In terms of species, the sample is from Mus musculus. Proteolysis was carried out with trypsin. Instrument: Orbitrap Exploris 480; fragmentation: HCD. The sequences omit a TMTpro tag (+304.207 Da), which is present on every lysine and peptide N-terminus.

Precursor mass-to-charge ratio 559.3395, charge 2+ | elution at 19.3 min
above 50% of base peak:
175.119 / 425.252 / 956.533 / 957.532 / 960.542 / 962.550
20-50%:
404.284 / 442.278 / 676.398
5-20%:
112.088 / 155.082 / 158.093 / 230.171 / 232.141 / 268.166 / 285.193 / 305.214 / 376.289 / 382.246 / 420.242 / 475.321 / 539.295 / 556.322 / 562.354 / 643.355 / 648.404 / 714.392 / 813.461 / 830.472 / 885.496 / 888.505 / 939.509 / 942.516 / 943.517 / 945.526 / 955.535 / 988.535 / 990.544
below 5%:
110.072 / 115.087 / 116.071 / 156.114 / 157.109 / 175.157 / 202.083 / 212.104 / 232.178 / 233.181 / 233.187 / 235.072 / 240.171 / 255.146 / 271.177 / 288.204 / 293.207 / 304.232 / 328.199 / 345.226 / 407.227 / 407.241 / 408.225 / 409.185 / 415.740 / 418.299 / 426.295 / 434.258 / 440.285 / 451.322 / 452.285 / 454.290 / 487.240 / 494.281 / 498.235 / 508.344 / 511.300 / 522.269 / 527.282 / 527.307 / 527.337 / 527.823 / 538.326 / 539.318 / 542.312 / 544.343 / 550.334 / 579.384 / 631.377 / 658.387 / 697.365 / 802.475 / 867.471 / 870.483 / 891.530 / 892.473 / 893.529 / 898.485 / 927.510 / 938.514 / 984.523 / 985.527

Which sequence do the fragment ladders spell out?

Converting the precursor at m/z 559.3395 (2+) to neutral mass gives 1116.664 Da.

y fragments, read from the C-terminus, starting with one water and one proton (19.018):
y1 175.119: +156.101 = R
y2 288.204: +113.085 = L/I
y3 345.226: +57.022 = G
y4 442.278: +97.052 = P
y5 556.322: +114.044 = N
y6 643.355: +87.033 = S
y7 714.392: +71.037 = A
Last y ion to MH+: 403.28 = V with the terminal +304.21

b ladder as read from the N-terminus, with a proton (1.007) as the base:
b1 404.284: +403.277 = V with the terminal +304.21
b2 475.321: +71.037 = A
b3 562.354: +87.033 = S
b4 676.398: +114.044 = N
b6 830.472: +154.074 = a gap that may be G + P (this step gives no order)
Remainder from the last b ion to MH+ minus water: 269.19 = a gap that may be L/I + R (this step gives no order)

Assigned peptide VASNPGLR, theoretical mass 1116.658 Da. The mass differences alone cannot distinguish L from I.

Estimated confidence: 99%
Assigned peaks: 112.088 imm R-NH3, 157.109 y(1)-H2O, 158.093 y(1)-NH3, 175.119 y(1), 268.166 internal PGL, 271.177 y(2)-NH3, 288.204 y(2), 305.214 cleaved tag, 328.199 y(3)-NH3, 345.226 y(3), 376.289 a(1), 404.284 b(1), 425.252 y(4)-NH3, 442.278 y(4), 475.321 b(2), 539.295 y(5)-NH3, 544.343 b(3)-H2O, 550.334 precursor-H2O^2, 556.322 y(5), 562.354 b(3), 643.355 y(6), 648.404 a(4), 658.387 b(4)-H2O, 676.398 b(4), 697.365 y(7)-NH3, 714.392 y(7), 802.475 a(6), 830.472 b(6)